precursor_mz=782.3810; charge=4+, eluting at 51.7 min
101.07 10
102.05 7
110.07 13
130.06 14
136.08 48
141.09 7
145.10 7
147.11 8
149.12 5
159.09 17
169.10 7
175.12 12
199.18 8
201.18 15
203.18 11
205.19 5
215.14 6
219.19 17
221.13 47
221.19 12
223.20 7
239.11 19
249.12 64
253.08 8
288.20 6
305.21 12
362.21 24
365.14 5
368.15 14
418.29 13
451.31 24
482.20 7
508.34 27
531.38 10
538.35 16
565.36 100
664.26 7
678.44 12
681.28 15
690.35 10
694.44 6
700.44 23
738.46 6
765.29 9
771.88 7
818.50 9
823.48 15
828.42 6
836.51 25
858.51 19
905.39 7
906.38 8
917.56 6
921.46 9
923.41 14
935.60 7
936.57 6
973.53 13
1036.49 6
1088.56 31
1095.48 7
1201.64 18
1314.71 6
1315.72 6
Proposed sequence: TSQSNYIEIVSNDSGC(cam)WSYVGTIGGK(itraq8)
Chance of being right: 0.90
Runners-up: none close
Chemical formula: C128[13C]7H208N35[15N]O47S
Bond coverage: 8 of 25
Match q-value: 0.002
Precursor neutral mass: 3125.495 Da
Order not shown by the fragments: T1-Y6, I7-E8, V10-V20, G21-T22
What each peak is: 101.07 (immonium Q), 102.05 (immonium E), 136.08 (immonium Y), 159.09 (immonium W), 365.14 (SNY internal), 451.31 (y1), 508.34 (y2), 565.36 (y3), 664.26 (b6-NH3), 678.44 (y4), 681.28 (b6), 818.50 (y6-H2O), 836.51 (y6), 905.39 (b8-H2O), 906.38 (b8-NH3), 917.56 (y7-H2O), 923.41 (b8), 1036.49 (b9)

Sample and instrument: Taxonomy: Penaeus vannamei. The sample: material: hepatopancreas; treatment: white spot syndrome virus infection; time: 12 h post infection. Protease used: trypsin. For these measurements the instrument was Q Exactive HF.